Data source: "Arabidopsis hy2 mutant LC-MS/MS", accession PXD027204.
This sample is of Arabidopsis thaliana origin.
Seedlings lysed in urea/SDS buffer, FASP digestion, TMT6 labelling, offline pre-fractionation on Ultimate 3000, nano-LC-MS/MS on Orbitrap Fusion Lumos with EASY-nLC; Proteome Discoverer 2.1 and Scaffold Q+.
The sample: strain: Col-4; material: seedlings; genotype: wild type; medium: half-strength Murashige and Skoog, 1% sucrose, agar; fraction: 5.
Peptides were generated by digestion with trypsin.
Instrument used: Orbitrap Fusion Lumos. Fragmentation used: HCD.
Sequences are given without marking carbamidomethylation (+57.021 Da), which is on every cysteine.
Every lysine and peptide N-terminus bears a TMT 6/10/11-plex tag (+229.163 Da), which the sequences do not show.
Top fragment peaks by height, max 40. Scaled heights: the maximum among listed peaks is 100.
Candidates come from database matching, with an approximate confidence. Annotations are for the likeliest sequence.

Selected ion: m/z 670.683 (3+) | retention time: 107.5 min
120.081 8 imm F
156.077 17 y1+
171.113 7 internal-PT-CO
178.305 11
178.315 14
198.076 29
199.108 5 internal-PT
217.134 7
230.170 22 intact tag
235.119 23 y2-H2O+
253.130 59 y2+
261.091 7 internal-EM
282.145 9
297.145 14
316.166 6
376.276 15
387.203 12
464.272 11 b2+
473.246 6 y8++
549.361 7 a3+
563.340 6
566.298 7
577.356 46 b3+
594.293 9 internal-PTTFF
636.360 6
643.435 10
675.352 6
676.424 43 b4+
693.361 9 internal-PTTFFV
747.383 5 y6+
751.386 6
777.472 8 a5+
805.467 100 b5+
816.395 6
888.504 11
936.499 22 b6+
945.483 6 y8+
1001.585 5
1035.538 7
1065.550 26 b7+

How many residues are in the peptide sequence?
Length: 15 residues.

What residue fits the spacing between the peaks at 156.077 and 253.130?
The match is proline (P): gap 97.053, residue mass 97.053.

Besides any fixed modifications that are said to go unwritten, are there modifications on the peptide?
No modification to report.

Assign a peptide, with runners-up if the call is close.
{"FSLVEMEPTTFFVPH": "99%"}

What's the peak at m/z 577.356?
What appears at m/z 577.356 is b3+, namely the first 3 residues (FSL), charge 1+.

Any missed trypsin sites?
None present.

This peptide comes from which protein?
Vicilin-like seed storage protein At3g22640 (PAP85, Q9LUJ7), residues 104 to 118 (other genes whose proteins hold it: 2).

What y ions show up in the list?
y1, y2, y6 and y8.